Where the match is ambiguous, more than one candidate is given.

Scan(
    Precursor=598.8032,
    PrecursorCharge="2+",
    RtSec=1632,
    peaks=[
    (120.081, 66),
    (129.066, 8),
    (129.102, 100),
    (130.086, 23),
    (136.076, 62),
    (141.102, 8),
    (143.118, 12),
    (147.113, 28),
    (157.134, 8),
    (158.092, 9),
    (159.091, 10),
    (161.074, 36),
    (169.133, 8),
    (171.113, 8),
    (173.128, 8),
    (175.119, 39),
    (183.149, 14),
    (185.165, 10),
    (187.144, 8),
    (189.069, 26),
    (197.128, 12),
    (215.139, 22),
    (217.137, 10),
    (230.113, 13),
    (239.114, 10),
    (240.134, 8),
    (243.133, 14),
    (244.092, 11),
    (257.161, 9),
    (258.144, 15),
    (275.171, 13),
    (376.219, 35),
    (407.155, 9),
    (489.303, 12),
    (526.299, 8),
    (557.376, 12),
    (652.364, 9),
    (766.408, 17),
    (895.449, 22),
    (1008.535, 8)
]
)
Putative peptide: GMIENYLTQK [confident, 99%]
Modified residues: none
Precursor error: +1.0 ppm
Explained intensity: 67%
Cleavages seen: 8 of 9
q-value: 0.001
Observed mass: 1195.592 Da
Residues the ladder does not order: G1-M2
Annotation: {"129.102": "y1-H2O+", "130.086": "y1-NH3+", "136.076": "immonium Y", "147.113": "y1+", "161.074": "a2+", "187.144": "internal LT-CO", "189.069": "b2+", "197.128": "internal LT-H2O", "215.139": "internal LT", "230.113": "internal TQ", "243.133": "internal IE", "244.092": "internal EN", "257.161": "y2-H2O+", "258.144": "y2-NH3+", "275.171": "y2+", "376.219": "y3+", "407.155": "internal ENY", "489.303": "y4+", "652.364": "y5+", "766.408": "y6+", "895.449": "y7+", "1008.535": "y8+"}

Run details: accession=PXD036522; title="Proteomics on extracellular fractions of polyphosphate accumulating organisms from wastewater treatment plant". An enrichment culture of polyphosphate accumulating organisms (dominated by Ca. Accumulibacter and Dechloromonas) was grown in an anaerobic-aerobic sequencing batch reactor simulating enhanced biological phosphate removal. The carbon source was switched to uniformly 13C-labelled acetate for 32 cycles (8 days), and biomass was sampled at the end of aerobic phases to follow 13C incorporation into extracellular polymeric substance proteins and estimate protein turnover. Conditions of this sample: organism: polyphosphate accumulating organism enrichment (Ca. Accumulibacter, Dechloromonas); material: extracellular polymeric substances of enrichment biomass; treatment: 13C-acetate labelling; medium: mineral medium with acetate and yeast extract; setting: anaerobic-aerobic sequencing batch reactor, end of aerobic phase; extract: alkaline EPS extraction (0.1 M NaOH, 80 °C). Proteolysis: trypsin. MS2 spectra: HCD, acquired on Q Exactive.